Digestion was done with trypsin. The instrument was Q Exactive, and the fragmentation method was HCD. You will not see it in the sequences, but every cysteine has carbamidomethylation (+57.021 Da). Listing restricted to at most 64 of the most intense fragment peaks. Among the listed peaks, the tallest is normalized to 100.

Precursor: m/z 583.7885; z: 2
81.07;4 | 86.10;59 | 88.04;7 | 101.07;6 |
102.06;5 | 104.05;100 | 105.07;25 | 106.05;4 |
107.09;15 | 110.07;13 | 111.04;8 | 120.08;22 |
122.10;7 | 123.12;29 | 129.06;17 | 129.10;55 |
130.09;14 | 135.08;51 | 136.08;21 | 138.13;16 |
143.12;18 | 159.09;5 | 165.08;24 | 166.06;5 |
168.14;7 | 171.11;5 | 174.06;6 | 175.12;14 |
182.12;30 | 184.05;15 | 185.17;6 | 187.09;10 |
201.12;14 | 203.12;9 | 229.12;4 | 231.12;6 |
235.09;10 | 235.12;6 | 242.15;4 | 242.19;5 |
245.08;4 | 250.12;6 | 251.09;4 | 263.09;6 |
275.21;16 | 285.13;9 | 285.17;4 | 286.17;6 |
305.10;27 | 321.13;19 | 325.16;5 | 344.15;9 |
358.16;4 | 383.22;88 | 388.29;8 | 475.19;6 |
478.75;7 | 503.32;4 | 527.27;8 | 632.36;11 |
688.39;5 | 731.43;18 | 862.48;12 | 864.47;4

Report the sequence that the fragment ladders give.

The precursor appears at m/z 583.7885 with charge 2+; its neutral mass is 1165.562 Da.

Take water plus a proton (19.018) as the start and read the y series from the C-terminus:
y2 275.21: +256.19 = maybe K + K
y3 388.29: +113.08 = L/I
y4 503.32: +115.03 = D
y5 632.36: +129.04 = E
y6 731.43: +99.07 = V
y7 862.48: +131.05 = M
Step from the final y ion to the whole peptide (MH+): 304.09 = an unread stretch

Starting from a proton (1.007), the b series reads from the N-terminus:
b1 174.06: +173.05 = M with the terminal +42.01
b2 305.10: +131.04 = M

That gives [+42.0106]-MMMVEDL<gap 256.19>; these steps do not settle the rest. Each L may be isoleucine.

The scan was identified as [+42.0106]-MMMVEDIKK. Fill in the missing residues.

256.19 = KK (calculated 256.190)
The whole peptide comes to 1165.555 Da, against 1165.562 measured.

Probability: 99%
Annotation:
| m/z | ion |
|---|---|
| 86.10 | imm(L/I) |
| 88.04 | imm(D) |
| 102.06 | imm(E) |
| 104.05 | imm(M) |
| 129.10 | y1-H2O+ |
| 130.09 | y1-NH3+ |
| 174.06 | b1+ |
| 275.21 | y2+ |
| 305.10 | b2+ |
| 344.15 | int VED |
| 358.16 | int EDI |
| 388.29 | y3+ |
| 475.19 | int MVED |
| 503.32 | y4+ |
| 632.36 | y5+ |
| 731.43 | y6+ |
| 862.48 | y7+ |